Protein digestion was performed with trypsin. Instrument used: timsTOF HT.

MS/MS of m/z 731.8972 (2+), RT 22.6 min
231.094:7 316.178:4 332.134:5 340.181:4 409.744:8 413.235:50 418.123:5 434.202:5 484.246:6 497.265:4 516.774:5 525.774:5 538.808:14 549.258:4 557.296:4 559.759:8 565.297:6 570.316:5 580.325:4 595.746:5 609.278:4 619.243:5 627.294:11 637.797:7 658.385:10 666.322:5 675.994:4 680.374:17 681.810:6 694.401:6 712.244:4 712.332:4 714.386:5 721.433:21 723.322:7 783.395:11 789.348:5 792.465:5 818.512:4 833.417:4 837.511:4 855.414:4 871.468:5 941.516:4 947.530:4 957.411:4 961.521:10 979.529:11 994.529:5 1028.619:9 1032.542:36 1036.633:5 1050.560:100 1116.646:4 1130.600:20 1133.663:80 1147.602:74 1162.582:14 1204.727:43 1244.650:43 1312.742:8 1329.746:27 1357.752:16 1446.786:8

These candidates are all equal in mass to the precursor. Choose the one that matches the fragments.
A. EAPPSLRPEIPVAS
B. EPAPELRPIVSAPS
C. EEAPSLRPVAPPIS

C (EEAPSLRPVAPPIS).

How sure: 0.99
Annotation: 1050.560 -> b10, 1133.663 -> y11, 1147.602 -> b11, 413.235 -> y4, 1204.727 -> y12, 1244.650 -> b12, 1032.542 -> b10-H2O, 1329.746 -> a13, 1130.600 -> b11-NH3, 1357.752 -> b13, 627.294 -> b6, 783.395 -> b7, 979.529 -> b9, 961.521 -> b9-H2O, 658.385 -> y13-H2O++, 409.744 -> y8-H2O++, 231.094 -> a2, 565.297 -> b11-H2O++, 516.774 -> b10-H2O++, 1036.633 -> y10, 525.774 -> b10++, 609.278 -> b6-H2O, 1116.646 -> y11-NH3